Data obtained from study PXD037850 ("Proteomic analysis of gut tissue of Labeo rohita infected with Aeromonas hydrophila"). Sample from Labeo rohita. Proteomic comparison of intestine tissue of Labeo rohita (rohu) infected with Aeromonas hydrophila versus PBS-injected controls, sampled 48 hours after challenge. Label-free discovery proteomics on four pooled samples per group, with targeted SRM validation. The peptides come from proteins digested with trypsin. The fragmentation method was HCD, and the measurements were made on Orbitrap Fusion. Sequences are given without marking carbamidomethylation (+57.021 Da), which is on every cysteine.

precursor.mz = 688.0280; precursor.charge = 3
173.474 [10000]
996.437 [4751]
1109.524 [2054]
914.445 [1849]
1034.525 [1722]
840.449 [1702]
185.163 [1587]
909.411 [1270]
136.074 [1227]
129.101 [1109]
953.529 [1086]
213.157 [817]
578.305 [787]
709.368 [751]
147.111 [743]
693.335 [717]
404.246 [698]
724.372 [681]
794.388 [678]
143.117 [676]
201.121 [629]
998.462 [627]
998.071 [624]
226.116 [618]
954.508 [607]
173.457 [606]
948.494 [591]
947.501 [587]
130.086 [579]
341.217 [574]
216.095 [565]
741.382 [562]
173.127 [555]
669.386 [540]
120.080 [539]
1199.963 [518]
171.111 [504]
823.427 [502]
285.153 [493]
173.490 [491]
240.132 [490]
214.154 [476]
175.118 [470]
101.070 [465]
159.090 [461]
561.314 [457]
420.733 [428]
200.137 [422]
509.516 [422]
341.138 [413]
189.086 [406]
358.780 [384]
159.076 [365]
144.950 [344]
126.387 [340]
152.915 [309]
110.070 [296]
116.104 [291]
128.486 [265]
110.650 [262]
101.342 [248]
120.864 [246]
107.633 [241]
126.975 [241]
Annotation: {"101.070": "immonium Q", "129.101": "y1-H2O", "130.086": "y1-NH3", "147.111": "y1", "185.163": "a2", "213.157": "b2", "285.153": "internal-LGN", "341.217": "b3", "404.246": "y4", "578.305": "y6", "669.386": "b6", "693.335": "y7", "794.388": "y8", "823.427": "b8-NH3", "840.449": "b8", "909.411": "y9", "953.529": "b9", "996.437": "y10", "1109.524": "y11"}
Candidates:
#1 LVQSQLGNILSDTDSSSAVK (confident, 99%)
Molecular formula: C86H148N24O34 | Calculated monoisotopic mass: 2061.0590 Da | Share of listed intensity explained: 38% | Cleavages seen: 12 of 19 | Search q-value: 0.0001 | Precursor neutral mass: 2061.062 Da | Order not fixed by the main ion series: L1-V2, S4-L6, G7-N8, S17-V19